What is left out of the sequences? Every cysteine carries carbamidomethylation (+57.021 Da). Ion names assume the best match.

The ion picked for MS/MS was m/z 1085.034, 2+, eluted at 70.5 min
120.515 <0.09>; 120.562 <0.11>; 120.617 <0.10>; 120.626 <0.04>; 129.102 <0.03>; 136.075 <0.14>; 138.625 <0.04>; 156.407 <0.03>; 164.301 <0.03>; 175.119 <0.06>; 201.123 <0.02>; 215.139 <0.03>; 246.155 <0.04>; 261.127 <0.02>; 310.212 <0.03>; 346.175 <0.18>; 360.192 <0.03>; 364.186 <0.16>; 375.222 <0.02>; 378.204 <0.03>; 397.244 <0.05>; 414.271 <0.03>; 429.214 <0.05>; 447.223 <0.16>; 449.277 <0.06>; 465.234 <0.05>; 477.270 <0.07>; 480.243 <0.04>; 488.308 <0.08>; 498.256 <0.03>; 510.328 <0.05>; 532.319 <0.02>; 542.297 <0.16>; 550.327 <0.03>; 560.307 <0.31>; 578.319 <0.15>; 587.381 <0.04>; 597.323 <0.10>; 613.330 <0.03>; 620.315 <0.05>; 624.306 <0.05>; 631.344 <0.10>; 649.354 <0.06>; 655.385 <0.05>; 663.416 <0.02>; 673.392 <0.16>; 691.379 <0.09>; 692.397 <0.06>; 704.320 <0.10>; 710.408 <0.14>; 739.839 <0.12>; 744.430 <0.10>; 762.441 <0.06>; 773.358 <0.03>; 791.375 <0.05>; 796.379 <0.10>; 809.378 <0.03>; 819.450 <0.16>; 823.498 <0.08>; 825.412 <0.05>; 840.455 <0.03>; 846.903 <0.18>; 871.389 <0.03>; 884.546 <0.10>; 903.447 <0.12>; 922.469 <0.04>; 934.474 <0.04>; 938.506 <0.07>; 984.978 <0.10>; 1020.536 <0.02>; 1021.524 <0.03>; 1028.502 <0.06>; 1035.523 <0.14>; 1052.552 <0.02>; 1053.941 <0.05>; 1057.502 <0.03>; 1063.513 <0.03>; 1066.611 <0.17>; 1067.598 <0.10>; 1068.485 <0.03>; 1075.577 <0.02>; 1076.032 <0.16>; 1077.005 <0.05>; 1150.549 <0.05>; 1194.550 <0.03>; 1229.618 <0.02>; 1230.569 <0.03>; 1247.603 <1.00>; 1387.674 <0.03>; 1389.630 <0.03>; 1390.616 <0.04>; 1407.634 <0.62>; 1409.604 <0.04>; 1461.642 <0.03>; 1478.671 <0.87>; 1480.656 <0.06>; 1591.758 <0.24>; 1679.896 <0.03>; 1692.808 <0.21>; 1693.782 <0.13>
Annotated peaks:
mz,ion
175.119,y1
246.155,y2
620.315,y5
819.450,y7
934.474,y8
1035.523,y9
1150.549,y10
1247.603,y11
624.306,y11 2+
1407.634,y12
704.320,y12 2+
1478.671,y13
739.839,y13 2+
1591.758,y14
796.379,y14 2+
1692.808,y15
846.903,y15 2+
903.447,y16 2+
984.978,y17 2+
1028.502,y18 2+
201.123,b2
364.186,b3
477.270,b4
578.319,b5
762.441,b7
922.469,b8
1230.569,y11-NH3
1389.630,y12-H2O
1390.616,y12-NH3
1461.642,y13-NH3
346.175,b3-H2O
560.307,b5-H2O
673.392,b6-H2O
744.430,b7-H2O
449.277,a4
550.327,a5
1076.032,p-H2O 2+
215.139,internal-LT
360.192,internal-YLT-H2O
378.204,internal-YLT
465.234,internal-SYLT
136.075,immonium Y
Interpretation: LSYLTIACPDTDKACTIAR (almost certain, 98%)
PTMs: only the fixed ones
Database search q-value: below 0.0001
Stretches of unproven order: K13-A14, C15-I17

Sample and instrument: Protease used: trypsin. MS2 spectra: HCD, acquired on Orbitrap Exploris 480.